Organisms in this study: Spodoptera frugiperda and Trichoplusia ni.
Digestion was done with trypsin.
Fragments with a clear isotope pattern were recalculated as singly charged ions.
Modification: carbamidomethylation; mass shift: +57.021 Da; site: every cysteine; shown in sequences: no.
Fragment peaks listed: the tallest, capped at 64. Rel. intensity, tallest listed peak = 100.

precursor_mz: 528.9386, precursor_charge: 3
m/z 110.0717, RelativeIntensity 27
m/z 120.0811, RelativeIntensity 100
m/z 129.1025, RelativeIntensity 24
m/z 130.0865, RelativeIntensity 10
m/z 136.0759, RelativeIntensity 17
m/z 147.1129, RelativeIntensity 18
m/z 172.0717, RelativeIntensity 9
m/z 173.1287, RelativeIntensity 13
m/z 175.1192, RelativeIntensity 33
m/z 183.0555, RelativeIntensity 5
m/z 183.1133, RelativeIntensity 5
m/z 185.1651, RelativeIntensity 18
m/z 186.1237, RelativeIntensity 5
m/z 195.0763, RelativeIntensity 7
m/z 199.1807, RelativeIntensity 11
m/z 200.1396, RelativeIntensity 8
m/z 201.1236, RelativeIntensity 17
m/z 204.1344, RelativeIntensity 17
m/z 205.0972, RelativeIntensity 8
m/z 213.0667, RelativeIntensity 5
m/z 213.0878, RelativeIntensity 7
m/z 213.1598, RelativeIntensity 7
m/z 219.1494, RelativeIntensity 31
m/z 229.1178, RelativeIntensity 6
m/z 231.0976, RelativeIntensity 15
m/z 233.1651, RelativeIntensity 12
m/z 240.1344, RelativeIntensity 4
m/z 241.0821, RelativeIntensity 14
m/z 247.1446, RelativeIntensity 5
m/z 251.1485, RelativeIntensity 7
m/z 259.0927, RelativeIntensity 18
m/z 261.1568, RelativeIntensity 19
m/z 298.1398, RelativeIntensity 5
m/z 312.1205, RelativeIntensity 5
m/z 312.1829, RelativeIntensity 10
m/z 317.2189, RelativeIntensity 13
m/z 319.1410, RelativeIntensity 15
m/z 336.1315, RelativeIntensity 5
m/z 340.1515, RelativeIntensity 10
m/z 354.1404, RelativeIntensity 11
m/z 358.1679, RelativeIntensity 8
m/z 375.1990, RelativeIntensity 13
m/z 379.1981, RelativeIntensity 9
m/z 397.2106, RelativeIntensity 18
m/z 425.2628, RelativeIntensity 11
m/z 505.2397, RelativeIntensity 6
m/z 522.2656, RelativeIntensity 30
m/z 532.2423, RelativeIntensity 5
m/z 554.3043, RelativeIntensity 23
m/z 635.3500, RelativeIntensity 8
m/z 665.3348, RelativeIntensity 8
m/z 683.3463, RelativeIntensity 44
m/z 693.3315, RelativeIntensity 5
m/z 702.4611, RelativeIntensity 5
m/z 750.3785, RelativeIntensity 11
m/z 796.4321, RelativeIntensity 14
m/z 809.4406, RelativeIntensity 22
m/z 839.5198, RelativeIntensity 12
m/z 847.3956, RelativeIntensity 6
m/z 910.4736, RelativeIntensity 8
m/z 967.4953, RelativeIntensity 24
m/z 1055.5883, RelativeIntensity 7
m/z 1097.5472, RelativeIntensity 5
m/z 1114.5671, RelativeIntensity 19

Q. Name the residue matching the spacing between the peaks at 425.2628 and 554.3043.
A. For a gap of 129.0415, the match is glutamate (E), with residue mass 129.0426.

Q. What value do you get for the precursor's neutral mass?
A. 1583.794 Da, where the mass equals 3 times (m/z − 1.00728).

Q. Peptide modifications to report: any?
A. No modification to report.

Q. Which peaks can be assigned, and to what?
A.
imm(F): 120.0811
y(5): 683.3463
y(1): 175.1192
imm(H): 110.0717
y(8): 967.4953
y(4): 554.3043
y(9): 1114.5671
internal VI-CO: 185.1651
b(2): 259.0927
internal EV-CO: 201.1236
internal FGN: 319.1410
a(2): 231.0976
b(2)-H2O: 241.0821
y(6): 796.4321
y(3): 425.2628
b(3)-H2O: 340.1515
internal GN: 172.0717
y(7): 910.4736
y(5)-H2O: 665.3348
internal FG: 205.0972
internal IH: 251.1485
internal VI: 213.1598
internal EV: 229.1178
y(9)-NH3: 1097.5472

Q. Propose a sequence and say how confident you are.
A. EEVIFGNIEEIHR
Probability correct: 0.99
Runners-up: -

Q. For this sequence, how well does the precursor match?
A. The deviation from the calculated m/z of 528.9387 is -0.3 ppm.